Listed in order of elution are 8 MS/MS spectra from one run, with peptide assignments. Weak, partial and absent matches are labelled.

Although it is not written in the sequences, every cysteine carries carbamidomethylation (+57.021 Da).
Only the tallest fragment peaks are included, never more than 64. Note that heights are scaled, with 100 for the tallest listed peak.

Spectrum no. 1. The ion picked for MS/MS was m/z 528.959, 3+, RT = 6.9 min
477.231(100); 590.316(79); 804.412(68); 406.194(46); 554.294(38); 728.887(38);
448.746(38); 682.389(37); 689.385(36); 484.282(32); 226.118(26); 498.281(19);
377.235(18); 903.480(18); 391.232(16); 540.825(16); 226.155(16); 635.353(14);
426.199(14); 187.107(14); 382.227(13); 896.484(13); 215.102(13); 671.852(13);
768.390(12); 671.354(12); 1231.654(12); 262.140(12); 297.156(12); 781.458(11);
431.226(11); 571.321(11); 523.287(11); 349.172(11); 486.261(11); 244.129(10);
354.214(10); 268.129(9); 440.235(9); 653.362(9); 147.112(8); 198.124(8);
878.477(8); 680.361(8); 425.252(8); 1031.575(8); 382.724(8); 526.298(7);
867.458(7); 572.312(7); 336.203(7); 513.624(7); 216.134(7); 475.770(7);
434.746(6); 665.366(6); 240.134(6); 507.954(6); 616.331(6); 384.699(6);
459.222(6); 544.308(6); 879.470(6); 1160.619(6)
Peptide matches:
  KPQAEKVDVIAGSS(fo)K (0.80)
  KPQAEKVDVIAGS(fo)SK (0.05)
Organism: Homo sapiens
Precursor neutral mass: 1583.855 Da
Annotated peaks (top candidate): y(1) = 147.112; int VD-CO = 187.107; int PQ-CO = 198.124; int VD = 215.102; int PQ = 226.118; b(2) = 226.155; y(2)-H2O = 244.129; y(2) = 262.140; int PQA = 297.156; b(3)-H2O = 336.203; y(3) = 349.172; b(3) = 354.214; b(7)-H2O^2 = 382.227; b(7)-NH3^2 = 382.724; b(7)^2 = 391.232; y(4) = 406.194; b(4) = 425.252; int PQAE = 426.199; b(8)-NH3^2 = 440.235; b(8)^2 = 448.746; y(5)-H2O = 459.222; y(5) = 477.231; y(14)^3 = 486.261; b(9)^2 = 498.281; parent-NH3^3 = 523.287; a(5) = 526.298; b(5) = 554.294; y(6) = 590.316; y(12)^2 = 616.331; b(13)-H2O^2 = 653.362; b(6)-NH3 = 665.366; y(13)-H2O^2 = 671.354; y(13)-NH3^2 = 671.852; y(13)^2 = 680.361; b(6) = 682.389; y(7) = 689.385; y(14)^2 = 728.887; b(7) = 781.458; y(8) = 804.412; b(8)-H2O = 878.477; b(8) = 896.484; y(9) = 903.480; y(10) = 1031.575; y(11) = 1160.619; y(12) = 1231.654

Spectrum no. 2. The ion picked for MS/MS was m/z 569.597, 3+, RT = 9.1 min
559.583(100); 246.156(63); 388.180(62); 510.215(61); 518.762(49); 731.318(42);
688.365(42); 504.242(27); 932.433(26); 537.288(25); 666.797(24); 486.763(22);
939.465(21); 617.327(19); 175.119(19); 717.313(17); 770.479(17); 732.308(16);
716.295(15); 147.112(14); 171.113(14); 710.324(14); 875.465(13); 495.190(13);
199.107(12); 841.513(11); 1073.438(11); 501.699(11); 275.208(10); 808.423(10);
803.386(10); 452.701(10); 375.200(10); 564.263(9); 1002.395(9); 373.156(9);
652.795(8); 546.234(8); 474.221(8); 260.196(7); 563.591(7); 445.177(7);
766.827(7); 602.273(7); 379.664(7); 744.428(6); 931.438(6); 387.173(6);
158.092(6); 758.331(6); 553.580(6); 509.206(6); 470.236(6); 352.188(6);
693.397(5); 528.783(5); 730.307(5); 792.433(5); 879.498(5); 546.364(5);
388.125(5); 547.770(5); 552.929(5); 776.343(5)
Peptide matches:
  MRSREDEDALEQ(deam)AR (0.99)
Intensity explained: 48%
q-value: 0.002
Organism: Homo sapiens
Precursor neutral mass: 1705.769 Da
Annotated peaks: y(1)-NH3 = 158.092; y(1) = 175.119; y(2) = 246.156; y(3) = 375.200; b(6)-NH3^2 = 379.664; b(6)^2 = 388.180; b(7)^2 = 452.701; b(8)-NH3^2 = 501.699; y(4) = 504.242; b(8)^2 = 510.215; parent-H2O^3 = 563.591; b(10)^2 = 602.273; y(5) = 617.327; b(11)^2 = 666.797; y(6) = 688.365; y(12)^2 = 710.324; b(12)^2 = 731.318; b(6)-NH3 = 758.331; y(7) = 803.386; y(8) = 932.433; b(8)-NH3 = 1002.395; b(9)-NH3 = 1073.438

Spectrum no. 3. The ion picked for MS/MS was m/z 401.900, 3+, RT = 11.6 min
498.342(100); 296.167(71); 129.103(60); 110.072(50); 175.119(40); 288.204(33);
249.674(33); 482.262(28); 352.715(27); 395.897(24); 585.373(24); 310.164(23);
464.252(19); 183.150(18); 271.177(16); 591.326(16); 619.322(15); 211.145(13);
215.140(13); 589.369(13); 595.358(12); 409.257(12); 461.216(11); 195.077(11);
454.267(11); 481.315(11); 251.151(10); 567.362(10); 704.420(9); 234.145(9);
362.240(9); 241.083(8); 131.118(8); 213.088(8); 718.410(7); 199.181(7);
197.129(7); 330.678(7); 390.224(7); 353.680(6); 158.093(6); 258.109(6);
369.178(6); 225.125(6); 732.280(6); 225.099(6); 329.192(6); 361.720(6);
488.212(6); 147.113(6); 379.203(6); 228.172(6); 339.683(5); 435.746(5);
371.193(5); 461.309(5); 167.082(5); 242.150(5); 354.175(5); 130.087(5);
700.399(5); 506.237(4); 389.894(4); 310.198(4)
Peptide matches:
  EE(-h2o)KIHSPIIR (0.30)
  E(-h2o)EKIHSPIIR (0.30)
  EEKIHS(-h2o)PIIR (0.05)
  none of these (0.35)
Precursor neutral mass: 1202.678 Da
Annotated peaks (top candidate): immonium H = 110.072; y(1)-NH3 = 158.093; y(1) = 175.119; int PI-CO = 183.150; int PI = 211.145; a(2) = 213.088; int HS = 225.099; b(2) = 241.083; y(4)^2 = 249.674; int IH = 251.151; y(2)-NH3 = 271.177; y(2) = 288.204; b(5)^2 = 310.164; y(6)-H2O^2 = 352.715; b(6)^2 = 353.680; y(6)^2 = 361.720; b(3) = 369.178; parent-H2O^3 = 395.897; y(7)-H2O^2 = 409.257; a(4) = 454.267; b(4)-H2O = 464.252; y(4)-NH3 = 481.315; b(4) = 482.262; y(4) = 498.342; y(5)-H2O = 567.362; y(5) = 585.373; a(5) = 591.326; b(5) = 619.322; y(6)-H2O = 704.420

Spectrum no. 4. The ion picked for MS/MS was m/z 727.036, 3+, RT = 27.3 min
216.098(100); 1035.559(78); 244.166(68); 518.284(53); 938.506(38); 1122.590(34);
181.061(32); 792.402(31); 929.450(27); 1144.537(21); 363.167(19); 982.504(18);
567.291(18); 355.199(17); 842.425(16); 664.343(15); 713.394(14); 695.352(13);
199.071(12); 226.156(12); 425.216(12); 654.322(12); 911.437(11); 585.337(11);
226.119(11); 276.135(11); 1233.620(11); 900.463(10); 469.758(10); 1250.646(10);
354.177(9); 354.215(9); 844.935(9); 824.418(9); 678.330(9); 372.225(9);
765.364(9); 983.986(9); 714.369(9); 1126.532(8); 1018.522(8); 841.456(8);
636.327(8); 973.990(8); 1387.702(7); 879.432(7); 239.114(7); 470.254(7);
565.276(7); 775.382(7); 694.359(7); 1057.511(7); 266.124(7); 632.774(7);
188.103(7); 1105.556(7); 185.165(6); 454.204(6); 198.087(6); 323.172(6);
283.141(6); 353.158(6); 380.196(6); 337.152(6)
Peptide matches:
  SQFQSLTHQSPPQQNVQPK (0.99)
Intensity explained: 78%
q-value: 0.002
Organism: Homo sapiens
Precursor neutral mass: 2178.086 Da
Cleavage: one end was not made by the enzyme
Annotated peaks: a(2) = 188.103; b(2)-H2O = 198.087; b(2)-NH3 = 199.071; b(2) = 216.098; int PQ = 226.119; y(2)-H2O = 226.156; int TH = 239.114; y(2) = 244.166; int HQ = 266.124; int QF = 276.135; int PPQ = 323.172; int HQS = 353.158; int PQQ = 354.177; y(3)-H2O = 354.215; y(3)-NH3 = 355.199; b(3) = 363.167; y(3) = 372.225; int THQS = 454.204; y(8)^2 = 469.758; y(9)^2 = 518.284; int PPQQN = 565.276; int PQQNV = 567.291; y(5) = 585.337; int PPQQNV = 664.343; y(12)^2 = 694.359; int PQQNVQ = 695.352; y(6) = 713.394; y(7) = 841.456; y(15)^2 = 844.935; y(16)-NH3^2 = 900.463; b(8)-H2O = 911.437; b(8) = 929.450; y(8) = 938.506; y(17)-NH3^2 = 973.990; y(17)^2 = 982.504; y(9) = 1035.559; b(9) = 1057.511; y(10)-NH3 = 1105.556; y(10) = 1122.590; b(10)-H2O = 1126.532; b(10) = 1144.537; y(11)-NH3 = 1233.620; y(11) = 1250.646; y(12) = 1387.702

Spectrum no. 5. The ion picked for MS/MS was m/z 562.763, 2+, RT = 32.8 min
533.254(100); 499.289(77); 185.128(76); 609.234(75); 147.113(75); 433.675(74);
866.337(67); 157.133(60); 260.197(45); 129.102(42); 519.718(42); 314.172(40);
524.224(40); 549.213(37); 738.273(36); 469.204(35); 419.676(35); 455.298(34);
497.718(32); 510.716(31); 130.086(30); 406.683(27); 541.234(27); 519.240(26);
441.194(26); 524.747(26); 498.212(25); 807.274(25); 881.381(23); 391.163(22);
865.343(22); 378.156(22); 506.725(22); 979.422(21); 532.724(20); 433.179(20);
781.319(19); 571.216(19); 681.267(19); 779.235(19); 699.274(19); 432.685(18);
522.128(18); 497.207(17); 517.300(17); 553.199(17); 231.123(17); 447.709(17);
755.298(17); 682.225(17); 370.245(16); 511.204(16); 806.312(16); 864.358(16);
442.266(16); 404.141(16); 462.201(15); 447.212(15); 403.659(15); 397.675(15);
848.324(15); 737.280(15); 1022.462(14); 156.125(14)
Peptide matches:
  LAELQEQLK, carrying an iron(III) ion in place of three protons (+52.911 Da) at an undetermined site (0.90)
Precursor neutral mass: 1123.511 Da
Annotated peaks: y(1)-H2O = 129.102; y(1)-NH3 = 130.086; y(1) = 147.113; a(2) = 157.133; b(2) = 185.128; y(2) = 260.197; y(5)-H2O^2 = 314.172; y(3)-H2O = 370.245; y(8)-H2O^2 = 497.207; y(4)-H2O = 499.289; y(4) = 517.300; b(6) = 737.280; b(7) = 865.343

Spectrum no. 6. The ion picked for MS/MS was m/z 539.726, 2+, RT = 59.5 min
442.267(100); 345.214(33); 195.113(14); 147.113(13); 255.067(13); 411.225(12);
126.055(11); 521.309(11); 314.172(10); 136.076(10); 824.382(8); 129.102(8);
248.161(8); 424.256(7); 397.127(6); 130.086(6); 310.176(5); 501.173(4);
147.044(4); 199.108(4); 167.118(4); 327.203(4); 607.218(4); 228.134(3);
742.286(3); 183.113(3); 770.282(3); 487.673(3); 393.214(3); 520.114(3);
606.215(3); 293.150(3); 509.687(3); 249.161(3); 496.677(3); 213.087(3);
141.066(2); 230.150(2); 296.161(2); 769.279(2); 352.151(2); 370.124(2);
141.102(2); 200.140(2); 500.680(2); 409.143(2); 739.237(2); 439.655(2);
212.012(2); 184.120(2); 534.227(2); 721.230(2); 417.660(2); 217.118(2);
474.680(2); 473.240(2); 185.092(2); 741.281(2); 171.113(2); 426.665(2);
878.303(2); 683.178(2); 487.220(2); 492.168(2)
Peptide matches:
  LNLPDYYK, carrying an iron(III) ion in place of three protons (+52.911 Da) at an undetermined site (0.40)
  none of these (0.60)
Precursor neutral mass: 1077.437 Da
Annotated peaks: y(1)-H2O = 129.102; y(1)-NH3 = 130.086; immonium Y = 136.076; y(1) = 147.113; a(2) = 200.140; b(2) = 228.134; y(2)-NH3 = 293.150; y(2) = 310.176; y(3) = 473.240; b(5) = 606.215; a(6) = 741.281; b(6) = 769.279

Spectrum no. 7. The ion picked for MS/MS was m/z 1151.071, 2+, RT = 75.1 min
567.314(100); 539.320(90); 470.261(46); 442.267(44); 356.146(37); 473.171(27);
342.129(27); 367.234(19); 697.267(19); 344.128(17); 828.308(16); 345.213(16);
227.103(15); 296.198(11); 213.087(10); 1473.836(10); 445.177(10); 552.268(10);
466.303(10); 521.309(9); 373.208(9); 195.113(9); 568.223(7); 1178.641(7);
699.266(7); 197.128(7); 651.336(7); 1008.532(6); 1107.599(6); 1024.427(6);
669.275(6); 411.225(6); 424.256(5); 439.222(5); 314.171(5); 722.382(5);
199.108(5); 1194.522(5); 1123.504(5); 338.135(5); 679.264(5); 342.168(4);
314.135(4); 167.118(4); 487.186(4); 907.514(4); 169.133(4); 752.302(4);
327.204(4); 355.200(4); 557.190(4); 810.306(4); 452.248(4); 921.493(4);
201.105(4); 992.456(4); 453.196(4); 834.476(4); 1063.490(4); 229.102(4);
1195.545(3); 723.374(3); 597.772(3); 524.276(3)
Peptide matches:
  MPDEPEEPVVAVSSPAVPPPTK(fo) (0.75)
  MPDEPEEPVVAVSS(fo)PAVPPPTK (0.10)
  none of these (0.15)
Precursor neutral mass: 2300.127 Da
Annotated peaks (top candidate): a(2) = 201.105; b(2) = 229.102; int PVV = 296.198; int EPE-H2O = 338.135; int PDE = 342.129; b(3) = 344.128; y(3)-H2O = 355.200; int EPE = 356.146; int PVVA = 367.234; y(3) = 373.208; a(4) = 445.177; y(4)-H2O = 452.248; int PEEP = 453.196; int PVVAV = 466.303; y(4) = 470.261; b(4) = 473.171; int PEEPV = 552.268; y(5) = 567.314; int PDEPE = 568.223; int PEEPVV = 651.336; int PDEPEE = 697.267; b(6) = 699.266; b(7)-H2O = 810.306; b(7) = 828.308; y(8) = 834.476; y(9) = 921.493; y(10) = 1008.532; b(9) = 1024.427; y(11) = 1107.599; b(10) = 1123.504; y(12) = 1178.641; b(11) = 1194.522; y(15) = 1473.836

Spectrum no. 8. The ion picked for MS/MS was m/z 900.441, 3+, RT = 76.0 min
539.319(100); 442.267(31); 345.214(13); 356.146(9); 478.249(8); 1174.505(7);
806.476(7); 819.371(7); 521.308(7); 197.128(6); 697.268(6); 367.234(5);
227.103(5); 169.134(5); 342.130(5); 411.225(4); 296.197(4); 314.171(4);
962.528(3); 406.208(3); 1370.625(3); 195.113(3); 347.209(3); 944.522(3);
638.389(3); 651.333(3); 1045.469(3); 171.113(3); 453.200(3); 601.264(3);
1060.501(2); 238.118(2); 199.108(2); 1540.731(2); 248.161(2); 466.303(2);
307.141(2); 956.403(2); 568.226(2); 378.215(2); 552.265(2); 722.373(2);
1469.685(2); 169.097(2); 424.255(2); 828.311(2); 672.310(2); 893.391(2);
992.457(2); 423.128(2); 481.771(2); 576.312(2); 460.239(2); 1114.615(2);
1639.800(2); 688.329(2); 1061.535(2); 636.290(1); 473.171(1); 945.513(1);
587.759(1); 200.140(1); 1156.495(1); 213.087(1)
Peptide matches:
  FAKMPDEPEEPVVAVSS(ph)PAVPPPTK (0.80)
  FAKMPDEPEEPVVAVS(ph)SPAVPPPTK (0.20)
Organism: Homo sapiens
Precursor neutral mass: 2698.301 Da
Annotated peaks (top candidate): int PA = 169.097; int PV-CO = 169.134; int VA = 171.113; int PP = 195.113; int PV = 197.128; int PT = 199.108; int AK = 200.140; int PD = 213.087; int EP = 227.103; y(2) = 248.161; int PVV = 296.197; int PDE = 342.130; y(3) = 345.214; b(3) = 347.209; int EPE = 356.146; int PVVA = 367.234; int SS(ph)PA = 423.128; y(4)-H2O = 424.255; y(4) = 442.267; int PEEP = 453.200; b(4)-H2O = 460.239; int PVVAV = 466.303; int MPDE = 473.171; b(4) = 478.249; y(10)-H3PO4^2 = 481.771; y(5)-H2O = 521.308; y(5) = 539.319; int PEEPV = 552.265; int PDEPE = 568.226; b(10)^2 = 587.759; b(11)^2 = 636.290; y(6) = 638.389; int PEEPVV = 651.333; b(6)-H2O = 672.310; int PDEPEE = 697.268; y(8) = 806.476; b(7) = 819.371; y(10)-H3PO4 = 962.528; b(9) = 1045.469; y(10) = 1060.501; b(10)-H2O = 1156.495; b(10) = 1174.505; b(12) = 1370.625; b(13) = 1469.685; b(14) = 1540.731; b(15) = 1639.800

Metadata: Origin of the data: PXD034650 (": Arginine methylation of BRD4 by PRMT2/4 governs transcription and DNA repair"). organism=Homo sapiens. The proteins were cleaved with trypsin. Measured on Orbitrap Fusion Lumos (HCD).